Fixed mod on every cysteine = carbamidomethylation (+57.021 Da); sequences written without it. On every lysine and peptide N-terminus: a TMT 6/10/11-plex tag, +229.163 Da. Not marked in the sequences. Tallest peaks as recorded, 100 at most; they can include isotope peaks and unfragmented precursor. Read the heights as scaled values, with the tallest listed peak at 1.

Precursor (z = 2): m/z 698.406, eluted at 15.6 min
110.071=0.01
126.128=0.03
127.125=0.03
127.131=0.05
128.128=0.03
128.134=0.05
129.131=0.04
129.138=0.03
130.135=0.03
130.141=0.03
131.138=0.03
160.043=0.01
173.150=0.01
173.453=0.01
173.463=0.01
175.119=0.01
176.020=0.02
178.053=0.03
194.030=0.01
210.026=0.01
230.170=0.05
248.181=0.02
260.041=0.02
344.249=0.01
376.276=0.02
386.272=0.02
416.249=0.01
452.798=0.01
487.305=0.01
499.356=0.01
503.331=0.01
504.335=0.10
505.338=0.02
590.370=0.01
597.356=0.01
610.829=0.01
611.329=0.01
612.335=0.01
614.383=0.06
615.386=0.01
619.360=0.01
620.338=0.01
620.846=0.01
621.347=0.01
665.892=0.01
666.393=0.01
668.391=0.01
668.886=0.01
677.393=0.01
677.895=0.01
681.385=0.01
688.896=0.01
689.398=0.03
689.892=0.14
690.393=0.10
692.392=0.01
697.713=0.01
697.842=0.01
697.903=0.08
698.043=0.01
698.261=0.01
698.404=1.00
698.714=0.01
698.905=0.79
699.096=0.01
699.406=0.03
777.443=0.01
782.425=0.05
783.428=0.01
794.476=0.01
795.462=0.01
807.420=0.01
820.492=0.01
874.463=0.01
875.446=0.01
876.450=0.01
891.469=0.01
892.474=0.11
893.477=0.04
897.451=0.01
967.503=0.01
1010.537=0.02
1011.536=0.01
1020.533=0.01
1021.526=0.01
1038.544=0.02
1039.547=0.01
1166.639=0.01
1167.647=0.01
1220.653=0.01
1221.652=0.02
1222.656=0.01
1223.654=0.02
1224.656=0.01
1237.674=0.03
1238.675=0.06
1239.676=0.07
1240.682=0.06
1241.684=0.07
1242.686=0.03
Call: RLDYDQK, 0.99
Calculated monoisotopic mass: 1394.7924 Da
Explained intensity: 78%
Bond coverage: 6 of 6
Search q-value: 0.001
Protein match: Cilia- and flagella-associated protein 90 (CFAP90, A4QMS7)
Location: 63-69
Protein's organism: Homo sapiens
Stretches of unproven order: none
Peak identities:
| m/z | ion |
|---|---|
| 126.128 | reporter |
| 127.125 | reporter |
| 127.131 | reporter |
| 128.128 | reporter |
| 128.134 | reporter |
| 129.131 | reporter |
| 129.138 | reporter |
| 130.135 | reporter |
| 130.141 | reporter |
| 131.138 | reporter |
| 230.170 | cleaved tag |
| 376.276 | y1 |
| 386.272 | b1 |
| 487.305 | y2-NH3 |
| 499.356 | b2 |
| 504.335 | y2 |
| 505.338 | y2 M+1 |
| 597.356 | b3-NH3 |
| 614.383 | b3 |
| 615.386 | b3 M+1 |
| 619.360 | y3 |
| 689.398 | parent-H2O^2 |
| 689.892 | parent-NH3^2 |
| 690.393 | parent-NH3^2 M+1 |
| 698.404 | parent^2 |
| 698.905 | parent^2 M+1 |
| 699.406 | parent^2 M+2 |
| 777.443 | b4 |
| 782.425 | y4 |
| 783.428 | y4 M+1 |
| 874.463 | b5-H2O |
| 875.446 | b5-NH3 |
| 876.450 | b5-NH3 M+1 |
| 892.474 | b5 |
| 893.477 | b5 M+1 |
| 897.451 | y5 |
| 1010.537 | y6 |
| 1011.536 | y6 M+1 |
| 1020.533 | b6 |

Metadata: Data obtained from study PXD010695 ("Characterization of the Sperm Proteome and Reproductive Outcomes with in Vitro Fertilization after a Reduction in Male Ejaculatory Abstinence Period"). Derived from Homo sapiens. The sample: material: sperm from semen; clinical group: normal. Proteolytic enzyme: trypsin. Tandem mass spectra were obtained on Orbitrap Fusion by means of HCD fragmentation.